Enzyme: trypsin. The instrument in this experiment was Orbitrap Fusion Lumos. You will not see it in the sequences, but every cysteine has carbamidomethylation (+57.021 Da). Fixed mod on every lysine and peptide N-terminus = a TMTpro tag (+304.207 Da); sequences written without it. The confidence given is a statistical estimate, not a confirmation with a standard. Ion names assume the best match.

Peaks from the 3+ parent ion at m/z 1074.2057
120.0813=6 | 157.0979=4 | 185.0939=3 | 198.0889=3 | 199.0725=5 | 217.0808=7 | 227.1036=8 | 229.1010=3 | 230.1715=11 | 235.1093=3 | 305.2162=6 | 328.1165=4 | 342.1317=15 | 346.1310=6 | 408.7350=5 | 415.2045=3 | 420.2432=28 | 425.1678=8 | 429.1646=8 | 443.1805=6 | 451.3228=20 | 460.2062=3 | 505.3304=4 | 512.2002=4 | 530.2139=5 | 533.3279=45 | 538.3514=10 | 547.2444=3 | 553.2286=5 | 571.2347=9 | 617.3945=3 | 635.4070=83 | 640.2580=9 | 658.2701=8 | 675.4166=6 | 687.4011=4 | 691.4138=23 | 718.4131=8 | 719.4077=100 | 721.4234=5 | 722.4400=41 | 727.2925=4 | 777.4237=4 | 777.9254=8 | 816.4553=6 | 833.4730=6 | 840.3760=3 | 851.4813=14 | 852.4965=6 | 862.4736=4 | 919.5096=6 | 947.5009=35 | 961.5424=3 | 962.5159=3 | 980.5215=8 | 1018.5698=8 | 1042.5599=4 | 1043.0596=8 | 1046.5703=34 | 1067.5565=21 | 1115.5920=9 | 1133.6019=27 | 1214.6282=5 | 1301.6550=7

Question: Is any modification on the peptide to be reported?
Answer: Yes, the peptide bears oxidation on P8.

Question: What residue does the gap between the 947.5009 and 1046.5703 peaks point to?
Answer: Spacing 99.0694 -> valine (V), residue mass 99.0684.

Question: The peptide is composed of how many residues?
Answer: The peptide has 23 residues.

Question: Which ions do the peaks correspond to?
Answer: 451.3228 [y1 +K]; 538.3514 [y2 +S]; 635.4070 [y3 +P]; 722.4400 [y4 +S]; 851.4813 [y5 +E]; 980.5215 [y6 +E]; 1067.5565 [y7 +S]; 1214.6282 [y8 +F]; 1301.6550 [y9 +S]; 420.2432 [b1 +D]; 533.3279 [b2 +L]; 719.4077 [b3 +W]; 816.4553 [b4 +P]; 947.5009 [b5 +M]; 1046.5703 [b6 +V]; 1133.6019 [b7 +S]; 617.3945 [y3-H2O]; 833.4730 [y5-H2O]; 962.5159 [y6-H2O]; 1115.5920 [b7-H2O]; 505.3304 [a2]; 691.4138 [a3]; 919.5096 [a5]; 1018.5698 [a6]; 157.0979 [internal-SP-CO]; 185.0939 [internal-SP]; 199.0725 [internal-DT-H2O]; 217.0808 [internal-DT]; 229.1010 [internal-PM]; 235.1093 [internal-SF]; 415.2045 [internal-PMVS]; 443.1805 [internal-EESP]; 120.0813 [immonium F]; 305.2162 [tag ion]

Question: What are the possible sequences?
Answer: DLWPMVSP[+15.9949]EDTQSLSFSEESPSK
Confidence: secure, 99%
Other candidates: none found